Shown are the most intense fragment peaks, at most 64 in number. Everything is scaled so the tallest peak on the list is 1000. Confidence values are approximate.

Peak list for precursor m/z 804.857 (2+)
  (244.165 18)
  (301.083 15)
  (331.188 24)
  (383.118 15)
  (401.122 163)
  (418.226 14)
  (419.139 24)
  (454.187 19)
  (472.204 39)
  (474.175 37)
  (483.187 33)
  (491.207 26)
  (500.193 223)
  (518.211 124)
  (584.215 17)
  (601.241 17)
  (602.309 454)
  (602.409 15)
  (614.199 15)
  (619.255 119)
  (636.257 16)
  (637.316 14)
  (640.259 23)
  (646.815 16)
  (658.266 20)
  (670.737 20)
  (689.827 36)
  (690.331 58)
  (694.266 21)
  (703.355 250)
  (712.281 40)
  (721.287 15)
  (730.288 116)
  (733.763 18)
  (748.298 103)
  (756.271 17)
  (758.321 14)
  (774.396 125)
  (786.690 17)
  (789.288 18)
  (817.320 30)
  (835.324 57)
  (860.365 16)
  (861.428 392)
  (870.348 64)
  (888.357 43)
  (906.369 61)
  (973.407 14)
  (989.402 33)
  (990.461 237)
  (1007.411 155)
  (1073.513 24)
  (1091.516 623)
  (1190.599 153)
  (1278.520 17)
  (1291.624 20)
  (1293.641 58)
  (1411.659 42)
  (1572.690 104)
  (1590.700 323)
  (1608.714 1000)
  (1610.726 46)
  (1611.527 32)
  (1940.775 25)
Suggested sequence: DDSTVTESATPSSPSK
Est. probability: 99%
Could also be: none
Theoretical neutral mass: 1607.7162 Da | Explained intensity: 79% | Backbone bonds with an ion: 11 of 15 | Source protein: GRIP domain-containing protein (PDIGIT_LOCUS13170, A0A9W4UTF3) | Protein's organism: Periconia digitata | Measured neutral mass: 1607.699 Da
Peak assignments: 401.12: b4-H2O, 418.23: y4, 419.14: b4, 500.19: b5-H2O, 518.21: b5, 601.24: b6-H2O, 602.31: y6, 619.26: b6, 637.32: y13-H2O++, 689.83: y14++, 690.33: y14++ isotope, 703.36: y7, 730.29: b7-H2O, 748.30: b7, 774.40: y8, 817.32: b8-H2O, 835.32: b8, 861.43: y9, 888.36: b9-H2O, 906.37: b9, 989.40: b10-H2O, 990.46: y10, 1007.41: b10, 1073.51: y11-H2O, 1091.52: y11, 1190.60: y12, 1278.52: b13, 1291.62: y13, 1608.71: p

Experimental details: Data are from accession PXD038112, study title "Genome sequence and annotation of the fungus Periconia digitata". Derived from Periconia digitata. Sample conditions: strain: Y3 (CNCM I-4278); material: mycelium. enzyme=trypsin. Spectra from timsTOF Pro.